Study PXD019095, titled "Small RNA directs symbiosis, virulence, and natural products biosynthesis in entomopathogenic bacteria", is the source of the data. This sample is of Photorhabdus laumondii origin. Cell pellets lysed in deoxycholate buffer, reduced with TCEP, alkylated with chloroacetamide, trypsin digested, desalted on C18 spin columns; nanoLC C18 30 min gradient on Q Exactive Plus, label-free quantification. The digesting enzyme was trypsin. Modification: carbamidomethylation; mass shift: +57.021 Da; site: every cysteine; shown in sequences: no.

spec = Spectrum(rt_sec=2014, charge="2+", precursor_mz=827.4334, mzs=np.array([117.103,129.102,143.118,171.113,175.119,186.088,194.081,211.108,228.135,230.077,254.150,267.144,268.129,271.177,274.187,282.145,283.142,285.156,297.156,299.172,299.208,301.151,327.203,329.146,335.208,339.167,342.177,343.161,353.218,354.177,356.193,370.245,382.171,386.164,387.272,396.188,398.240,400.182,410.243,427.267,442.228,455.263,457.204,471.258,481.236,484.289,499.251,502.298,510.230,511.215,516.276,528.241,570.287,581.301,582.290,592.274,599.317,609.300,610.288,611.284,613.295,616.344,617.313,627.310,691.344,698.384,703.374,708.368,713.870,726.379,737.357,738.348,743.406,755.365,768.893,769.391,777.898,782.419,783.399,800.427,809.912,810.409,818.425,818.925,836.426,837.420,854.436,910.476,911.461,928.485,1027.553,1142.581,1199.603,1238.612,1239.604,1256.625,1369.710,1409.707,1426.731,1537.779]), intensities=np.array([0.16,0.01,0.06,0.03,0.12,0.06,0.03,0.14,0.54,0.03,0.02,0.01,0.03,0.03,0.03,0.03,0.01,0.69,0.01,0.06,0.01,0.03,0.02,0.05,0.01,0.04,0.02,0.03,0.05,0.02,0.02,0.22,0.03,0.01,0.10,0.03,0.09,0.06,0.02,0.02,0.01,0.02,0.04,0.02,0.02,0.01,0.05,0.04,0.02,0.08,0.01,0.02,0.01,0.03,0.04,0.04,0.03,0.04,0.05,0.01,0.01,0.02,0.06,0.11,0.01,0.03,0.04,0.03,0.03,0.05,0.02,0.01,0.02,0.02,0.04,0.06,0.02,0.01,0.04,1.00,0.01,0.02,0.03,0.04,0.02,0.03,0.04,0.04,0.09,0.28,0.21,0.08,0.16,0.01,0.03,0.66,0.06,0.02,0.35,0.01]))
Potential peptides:
1. VQGIGGDVQPSNDLVR, high, 99%
Modifications: none
Molecular formula: C69H116N22O25
Precursor error: +2.4 ppm
Matched intensity: 84%
Bonds covered: 15 of 15
Taxon: Photorhabdus laumondii
Order taken from the database: none
Matched peaks:
- 175.119: y1
- 274.187: y2
- 387.272: y3
- 502.298: y4
- 616.344: y5
- 703.374: y6
- 800.427: y7
- 928.485: y8
- 1027.553: y9
- 1142.581: y10
- 1199.603: y11
- 1256.625: y12
- 1369.710: y13
- 1426.731: y14
- 713.870: y14++
- 777.898: y15++
- 228.135: b2
- 285.156: b3
- 398.240: b4
- 455.263: b5
- 627.310: b7
- 726.379: b8
- 854.436: b9
- 370.245: y3-NH3
- 484.289: y4-H2O
- 599.317: y5-NH3
- 782.419: y7-H2O
- 783.399: y7-NH3
- 910.476: y8-H2O
- 911.461: y8-NH3
- 1238.612: y12-H2O
- 1239.604: y12-NH3
- 1409.707: y14-NH3
- 768.893: y15-H2O++
- 769.391: y15-NH3++
- 211.108: b2-NH3
- 267.144: b3-H2O
- 268.129: b3-NH3
- 609.300: b7-H2O
- 610.288: b7-NH3
- 708.368: b8-H2O
- 836.426: b9-H2O
- 427.267: a5
- 698.384: a8
- 818.425: p-H2O++
- 818.925: p-NH3++
- 143.118: GI-CO internal
- 171.113: GI internal
- 186.088: QG internal
- 230.077: ND internal
- 299.172: QGI internal
- 329.146: GGDV internal
- 343.161: DVQ internal
- 356.193: QGIG internal
- 400.182: GDVQ internal
- 442.228: NDLV internal
- 611.284: b7-NH3 13C